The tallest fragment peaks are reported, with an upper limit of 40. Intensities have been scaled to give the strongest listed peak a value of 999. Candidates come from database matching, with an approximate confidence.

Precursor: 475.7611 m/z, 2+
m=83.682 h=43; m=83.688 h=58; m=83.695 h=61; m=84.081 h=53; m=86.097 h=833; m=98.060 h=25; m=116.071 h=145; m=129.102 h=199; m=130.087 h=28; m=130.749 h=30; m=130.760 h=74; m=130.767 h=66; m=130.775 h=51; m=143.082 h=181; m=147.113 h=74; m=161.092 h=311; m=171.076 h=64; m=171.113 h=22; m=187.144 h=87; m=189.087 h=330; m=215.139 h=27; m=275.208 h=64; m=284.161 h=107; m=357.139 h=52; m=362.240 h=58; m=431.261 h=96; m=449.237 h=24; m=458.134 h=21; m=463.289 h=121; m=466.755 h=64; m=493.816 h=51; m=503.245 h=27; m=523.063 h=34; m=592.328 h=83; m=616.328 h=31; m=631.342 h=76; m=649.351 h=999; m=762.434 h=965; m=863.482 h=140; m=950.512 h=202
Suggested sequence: STIGETSKK
Conf.: confident, 99%
Molecular formula: C39H71N11O16
Monoisotopic mass: 949.5080 Da
Share of listed intensity explained: 82%
Cleavages seen: 8 of 8
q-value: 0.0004
Protein: Probable RNA-binding protein 23 (RBM23, Q86U06)
Location: 53-61
Taxon: Homo sapiens
Fragment matches: 147.113 is y1 | 275.208 is y2 | 362.240 is y3 | 463.289 is y4 | 592.328 is y5 | 649.351 is y6 | 762.434 is y7 | 863.482 is y8 | 189.087 is b2 | 129.102 is y1-H2O | 130.087 is y1-NH3 | 631.342 is y6-H2O | 171.076 is b2-H2O | 284.161 is b3-H2O | 161.092 is a2 | 466.755 is precursor-H2O 2+ | 950.512 is precursor | 171.113 is int(IG) | 187.144 is int(TI-CO) | 215.139 is int(TI) | 84.081 is imm(K-NH3) | 86.097 is imm(L/I)

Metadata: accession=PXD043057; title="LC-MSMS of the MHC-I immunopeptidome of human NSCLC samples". The sample was sourced from Homo sapiens. Experimental condition: material: lung tumor tissue; clinical group: non-small cell lung carcinoma; extract: MHC class I immunoprecipitation (W6/32), eluted peptides. Enzyme: none (no digestion step). Instrument for these spectra: orbitrap.